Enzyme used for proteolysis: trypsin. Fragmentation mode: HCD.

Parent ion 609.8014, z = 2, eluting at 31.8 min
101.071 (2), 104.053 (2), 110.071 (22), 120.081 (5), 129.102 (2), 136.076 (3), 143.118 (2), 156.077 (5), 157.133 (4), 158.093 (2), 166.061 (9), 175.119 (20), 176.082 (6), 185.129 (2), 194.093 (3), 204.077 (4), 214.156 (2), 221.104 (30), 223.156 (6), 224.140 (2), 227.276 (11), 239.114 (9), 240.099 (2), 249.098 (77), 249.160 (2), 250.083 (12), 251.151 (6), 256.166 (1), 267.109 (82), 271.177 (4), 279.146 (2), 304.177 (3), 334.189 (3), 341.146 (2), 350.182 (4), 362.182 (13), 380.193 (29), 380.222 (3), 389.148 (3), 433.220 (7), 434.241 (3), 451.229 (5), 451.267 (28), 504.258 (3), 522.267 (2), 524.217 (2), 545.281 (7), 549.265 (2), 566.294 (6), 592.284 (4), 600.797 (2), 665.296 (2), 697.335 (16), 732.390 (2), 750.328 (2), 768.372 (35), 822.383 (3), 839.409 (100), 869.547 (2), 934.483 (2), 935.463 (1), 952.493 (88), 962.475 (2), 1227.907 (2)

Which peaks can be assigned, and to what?
| m/z | ion |
|---|---|
| 175.12 | y1 +R |
| 451.27 | y3 +YL |
| 566.29 | y4 +D |
| 697.34 | y5 +M |
| 768.37 | y6 +A |
| 839.41 | y7 +A |
| 952.49 | y8 +L |
| 545.28 | y9++ +H |
| 267.11 | b2 +EH |
| 380.19 | b3 +L |
| 451.23 | b4 +A |
| 522.27 | b5 +A |
| 158.09 | y1-NH3 |
| 271.18 | y2-NH3 |
| 434.24 | y3-NH3 |
| 549.27 | y4-NH3 |
| 822.38 | y7-NH3 |
| 934.48 | y8-H2O |
| 935.46 | y8-NH3 |
| 249.10 | b2-H2O |
| 362.18 | b3-H2O |
| 433.22 | b4-H2O |
| 504.26 | b5-H2O |
| 750.33 | b7-H2O |
| 239.11 | a2 |
| 600.80 | precursor-H2O++ |
| 157.13 | int. LA-CO |
| 185.13 | int. LA |
| 223.16 | int. HL-CO |
| 251.15 | int. HL |
| 256.17 | int. LAA |
| 389.15 | int. AAMD |
| 104.05 | imm. M |
| 110.07 | imm. H |
| 136.08 | imm. Y |

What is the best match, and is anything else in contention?
- EHLAAMDYLR - 0.99

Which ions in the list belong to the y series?
y1, y3, y4, y5, y6, y7, y8 and y9.

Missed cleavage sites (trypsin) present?
There are none.

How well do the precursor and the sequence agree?
Theoretical m/z = 609.8004, thus error = +1.6 ppm.